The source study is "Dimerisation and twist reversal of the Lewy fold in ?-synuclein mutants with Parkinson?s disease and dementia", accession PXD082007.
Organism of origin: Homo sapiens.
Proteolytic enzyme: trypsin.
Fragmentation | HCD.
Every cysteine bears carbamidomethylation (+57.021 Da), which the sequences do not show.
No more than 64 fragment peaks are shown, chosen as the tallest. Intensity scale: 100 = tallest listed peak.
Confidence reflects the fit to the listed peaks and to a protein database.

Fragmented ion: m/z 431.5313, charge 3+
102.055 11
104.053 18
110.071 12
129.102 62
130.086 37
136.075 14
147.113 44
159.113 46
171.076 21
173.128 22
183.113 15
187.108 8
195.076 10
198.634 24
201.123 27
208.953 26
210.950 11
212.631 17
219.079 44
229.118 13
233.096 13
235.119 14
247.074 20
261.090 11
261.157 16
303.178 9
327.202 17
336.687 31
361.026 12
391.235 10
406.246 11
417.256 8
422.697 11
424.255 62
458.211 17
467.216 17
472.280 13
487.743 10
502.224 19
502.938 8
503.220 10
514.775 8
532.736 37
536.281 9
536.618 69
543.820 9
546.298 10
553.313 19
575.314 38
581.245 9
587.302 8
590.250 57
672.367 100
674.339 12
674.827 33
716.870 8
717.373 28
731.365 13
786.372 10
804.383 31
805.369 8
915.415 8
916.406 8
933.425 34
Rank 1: LDMEEEERNK
Estimated confidence: 0.99
Modifications: none | Formula: C51H85N15O22S | Mass error: +0.5 ppm | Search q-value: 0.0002 | Neutral mass: 1291.572 Da | Residues whose order the peaks leave open: none
Matched peaks: 102.055 Imm-E | 104.053 Imm-M | 129.102 y1-H2O | 130.086 y1-NH3 | 147.113 y1 | 201.123 a2 | 229.118 b2 | 261.157 y2 | 417.256 y3 | 458.211 y7-H2O²⁺ | 467.216 y7²⁺ | 532.736 y8²⁺ | 546.298 y4 | 581.245 y9-H2O²⁺ | 590.250 y9²⁺ | 786.372 y6-H2O | 804.383 y6 | 915.415 y7-H2O | 916.406 y7-NH3 | 933.425 y7